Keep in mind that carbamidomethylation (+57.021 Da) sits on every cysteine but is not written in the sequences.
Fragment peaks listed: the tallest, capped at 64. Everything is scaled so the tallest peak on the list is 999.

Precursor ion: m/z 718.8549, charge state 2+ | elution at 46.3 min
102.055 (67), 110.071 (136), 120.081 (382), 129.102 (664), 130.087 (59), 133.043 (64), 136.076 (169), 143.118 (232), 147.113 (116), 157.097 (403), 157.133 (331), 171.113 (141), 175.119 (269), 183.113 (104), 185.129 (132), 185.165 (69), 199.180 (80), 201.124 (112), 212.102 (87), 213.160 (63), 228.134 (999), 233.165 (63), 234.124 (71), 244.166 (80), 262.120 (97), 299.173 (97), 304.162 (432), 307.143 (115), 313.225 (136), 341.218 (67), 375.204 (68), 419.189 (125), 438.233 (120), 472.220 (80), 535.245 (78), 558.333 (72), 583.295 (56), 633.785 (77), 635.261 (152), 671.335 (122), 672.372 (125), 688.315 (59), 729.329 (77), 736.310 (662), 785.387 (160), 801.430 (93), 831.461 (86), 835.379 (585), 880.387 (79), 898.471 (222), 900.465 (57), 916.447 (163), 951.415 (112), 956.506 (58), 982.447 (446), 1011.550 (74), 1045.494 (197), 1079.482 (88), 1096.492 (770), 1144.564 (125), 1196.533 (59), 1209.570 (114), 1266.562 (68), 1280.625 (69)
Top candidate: GVAINFVTTDDER (high, 99%)
Mods: none
Elemental formula: C61H97N17O23
Monoisotopic mass: 1435.6943 Da
Precursor mass error: +0.6 ppm
Cleavages seen: 10 of 12
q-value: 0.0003
Measured neutral mass: 1435.695 Da
Residues whose order the peaks leave open: G1-V2, T9-D10
Labelled peaks:
102.055  Imm-E
120.081  Imm-F
129.102  a2
143.118  internal VA-CO
157.097  b2
157.133  internal AI-CO
171.113  internal VA
175.119  y1
183.113  internal VT-H2O
185.129  internal AI
201.124  internal VT
228.134  b3
234.124  internal NF-CO
262.120  internal NF
299.173  internal AIN
304.162  y2
313.225  a4
341.218  b4
375.204  internal INF
419.189  y3
438.233  b5-NH3
635.261  y5
736.310  y6
835.379  y7
982.447  y8
1096.492  y9
1209.570  y10
Probable co-eluting peptide: MAKPEEVLIVEDENGNIVR/3 at m/z 719.04, with y5 558.333, b7 785.387, b8 898.471, y8 916.447, b9 1011.550, y9 1045.494, y10 1144.564

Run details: For digestion, trypsin was used. The mass spectrometer was Q Exactive HF.